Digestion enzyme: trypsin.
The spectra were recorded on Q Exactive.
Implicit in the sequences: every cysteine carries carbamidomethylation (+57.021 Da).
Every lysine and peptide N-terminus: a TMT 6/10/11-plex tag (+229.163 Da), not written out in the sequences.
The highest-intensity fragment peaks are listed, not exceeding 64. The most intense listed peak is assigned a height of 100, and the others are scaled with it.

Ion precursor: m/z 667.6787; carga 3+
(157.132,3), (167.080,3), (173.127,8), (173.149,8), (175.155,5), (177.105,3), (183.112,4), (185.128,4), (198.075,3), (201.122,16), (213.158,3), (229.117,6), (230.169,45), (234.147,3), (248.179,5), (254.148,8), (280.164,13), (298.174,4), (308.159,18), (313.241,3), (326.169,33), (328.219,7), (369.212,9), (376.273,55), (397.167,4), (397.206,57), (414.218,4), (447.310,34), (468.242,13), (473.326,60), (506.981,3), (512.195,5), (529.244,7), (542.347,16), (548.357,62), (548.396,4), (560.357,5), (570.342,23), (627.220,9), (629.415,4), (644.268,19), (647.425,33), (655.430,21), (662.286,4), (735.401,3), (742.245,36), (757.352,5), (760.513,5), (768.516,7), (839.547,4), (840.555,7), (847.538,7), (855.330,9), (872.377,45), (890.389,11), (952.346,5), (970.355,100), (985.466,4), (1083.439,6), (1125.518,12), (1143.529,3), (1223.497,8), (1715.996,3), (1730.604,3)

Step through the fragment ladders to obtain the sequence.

Precursor: m/z 667.6787; charge: 3+; neutral mass: 2000.014 Da.

The y series goes from the C-terminus, and its starting value is water plus a proton (19.018):
y1 376.273: +357.255 = K(+229.16)
y2 447.310: +71.037 = A
y3 548.357: +101.047 = T
y4 647.425: +99.068 = V
y5 760.513: +113.088 = L/I
y6 847.538: +87.025 = S
Difference between MH+ and the last y ion: 1153.48 = a gap of unknown composition

From a start of one proton (1.007), the b ions read from the N-terminal end:
b1 397.167: +396.160 = S(+79.97) with the terminal +229.16
b2 512.195: +115.028 = D
b3 627.220: +115.025 = D
b4 742.245: +115.025 = D
b5 855.330: +113.085 = L/I
b6 970.355: +115.025 = D
b7 1083.439: +113.084 = L/I

Given the precursor mass, the b ion at 1083.439 and the y ion at 847.538 break bonds that are 71.05 apart: A

The matching sequence is S(ph)DDDLDIASLVTAK, which has a calculated mass of 2000.012 Da. Caveat: nothing in these steps tells L from I.

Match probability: 0.99
Marked peaks: 970.355: b(6), 548.357: y(3), 376.273: y(1), 872.377: b(6)-H3PO4, 230.169: whole tag, 742.245: b(4), 447.310: y(2), 647.425: y(4), 644.268: b(4)-H3PO4, 201.122: int(SL), 855.330: b(5), 627.220: b(3), 1223.497: b(9)-H2O, 173.127: int(SL-CO), 529.244: b(3)-H3PO4, 847.538: y(6), 229.117: int(DL), 1083.439: b(7), 760.513: y(5), 512.195: b(2), 952.346: b(6)-H2O, 757.352: b(5)-H3PO4, 183.112: int(SL-H2O), 985.466: b(7)-H3PO4, 185.128: int(IA), 414.218: b(2)-H3PO4, 397.167: b(1), 629.415: y(4)-H2O, 157.132: int(IA-CO), 1143.529: b(9)-H3PO4, 213.158: int(LV)